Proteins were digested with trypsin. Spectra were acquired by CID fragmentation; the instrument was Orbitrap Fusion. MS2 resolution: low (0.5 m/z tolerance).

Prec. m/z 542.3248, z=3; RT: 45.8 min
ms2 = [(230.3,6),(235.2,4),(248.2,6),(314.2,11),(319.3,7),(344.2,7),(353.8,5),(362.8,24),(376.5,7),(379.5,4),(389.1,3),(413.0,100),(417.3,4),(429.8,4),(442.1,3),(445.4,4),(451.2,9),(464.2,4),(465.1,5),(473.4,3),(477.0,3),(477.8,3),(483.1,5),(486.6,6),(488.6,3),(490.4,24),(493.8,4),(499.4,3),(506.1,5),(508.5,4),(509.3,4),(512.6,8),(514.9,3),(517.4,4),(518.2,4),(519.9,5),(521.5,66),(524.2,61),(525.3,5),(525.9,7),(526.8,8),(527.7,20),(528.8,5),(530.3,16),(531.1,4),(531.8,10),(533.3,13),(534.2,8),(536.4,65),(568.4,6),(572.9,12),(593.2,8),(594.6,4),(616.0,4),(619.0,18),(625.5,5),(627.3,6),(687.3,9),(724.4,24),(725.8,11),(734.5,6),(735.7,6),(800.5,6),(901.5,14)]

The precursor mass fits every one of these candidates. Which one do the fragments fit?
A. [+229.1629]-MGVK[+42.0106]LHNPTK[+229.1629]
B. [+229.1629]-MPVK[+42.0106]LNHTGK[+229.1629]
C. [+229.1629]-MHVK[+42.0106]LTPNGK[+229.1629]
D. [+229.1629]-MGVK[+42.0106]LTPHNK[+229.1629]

Option D, [+229.1629]-MGVK[+42.0106]LTPHNK[+229.1629]. Matched b and y ions by option: 9 for A, 4 for B, 4 for C and 16 for D.

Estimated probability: 0.98
Assigned peaks:
- y2, 490.4
- y3, 627.3
- y3(2+), 314.2
- y4, 724.4
- y4(2+), 362.8
- y5(2+), 413.0
- b3, 517.4
- b4, 687.3
- b5, 800.5
- b6, 901.5
- b6(2+), 451.2
- b8(2+), 568.4
- parent-18(3+), 536.4